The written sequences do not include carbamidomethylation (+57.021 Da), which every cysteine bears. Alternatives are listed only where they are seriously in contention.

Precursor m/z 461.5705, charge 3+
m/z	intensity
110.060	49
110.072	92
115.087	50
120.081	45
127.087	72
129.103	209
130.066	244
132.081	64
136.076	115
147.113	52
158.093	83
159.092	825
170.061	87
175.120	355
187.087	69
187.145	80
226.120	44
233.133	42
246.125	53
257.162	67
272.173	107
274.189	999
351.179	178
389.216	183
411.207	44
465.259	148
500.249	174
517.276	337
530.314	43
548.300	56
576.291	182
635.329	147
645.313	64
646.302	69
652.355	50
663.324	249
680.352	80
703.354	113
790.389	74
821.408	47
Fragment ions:
127.087 → a1
158.093 → y1-NH3
159.092 → imm. W
175.120 → y1
226.120 → int PQ
233.133 → b4 2+
257.162 → y2-NH3
274.189 → y2
351.179 → b3-NH3
389.216 → y3
465.259 → b4
500.249 → y4-NH3
517.276 → y4
576.291 → b5-NH3
652.355 → a6
663.324 → b6-NH3
680.352 → b6
703.354 → y5
790.389 → y6
Top candidate: (+26)-QGRPQSWQDVR, 0.85
Modifications: an acetaldehyde adduct on the N-terminus | Explained intensity: 70% | Species: Homo sapiens | Neutral mass: 1381.690 Da

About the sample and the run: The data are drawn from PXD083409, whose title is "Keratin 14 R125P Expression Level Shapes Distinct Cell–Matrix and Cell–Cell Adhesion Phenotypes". Sample: Homo sapiens. Experimental condition: material: integrin adhesion complexes from keratinocytes; time: 72 h culture; extract: DTBP-crosslinked integrin adhesion complex isolation, in-gel trypsin digestion. The digest was prepared with trypsin. Instrument = Q Exactive HF.